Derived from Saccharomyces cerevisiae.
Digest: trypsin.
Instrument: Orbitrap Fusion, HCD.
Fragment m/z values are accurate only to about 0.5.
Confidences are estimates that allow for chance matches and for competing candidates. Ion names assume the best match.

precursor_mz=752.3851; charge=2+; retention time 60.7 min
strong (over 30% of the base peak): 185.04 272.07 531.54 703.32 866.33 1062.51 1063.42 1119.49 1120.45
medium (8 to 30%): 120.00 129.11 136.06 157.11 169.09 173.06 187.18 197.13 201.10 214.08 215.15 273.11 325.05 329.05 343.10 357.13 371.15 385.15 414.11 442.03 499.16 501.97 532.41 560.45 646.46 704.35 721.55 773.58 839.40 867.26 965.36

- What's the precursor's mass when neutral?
  M = (m/z − 1.00728) × 2 = 1502.756 Da.

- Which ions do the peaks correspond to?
  120.00 = imm F; 129.11 = a2; 136.06 = imm Y; 157.11 = b2; 185.04 = y1; 272.07 = b3; 357.13 = a4; 371.15 = y2; 385.15 = b4; 414.11 = a5; 442.03 = b5; 499.16 = y3; 531.54 = y8^2; 560.45 = y9^2; 646.46 = y4; 703.32 = y5; 704.35 = y5 M+1; 866.33 = y6; 867.26 = y6 M+1; 965.36 = y7; 1062.51 = y8; 1063.42 = y8 M+1; 1119.49 = y9; 1120.45 = y9 M+1

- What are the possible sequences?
  VGDLGPVYGFQWR(+10), probability 0.99

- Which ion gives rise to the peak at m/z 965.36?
  Peak at m/z 965.36, assigned y7: the last 7 residues (VYGFQWR), charge 1+.

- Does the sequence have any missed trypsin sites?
  Missed cleavages: none.

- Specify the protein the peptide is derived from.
  Thymidylate synthase (CDC21, P06785), residues 110 to 122.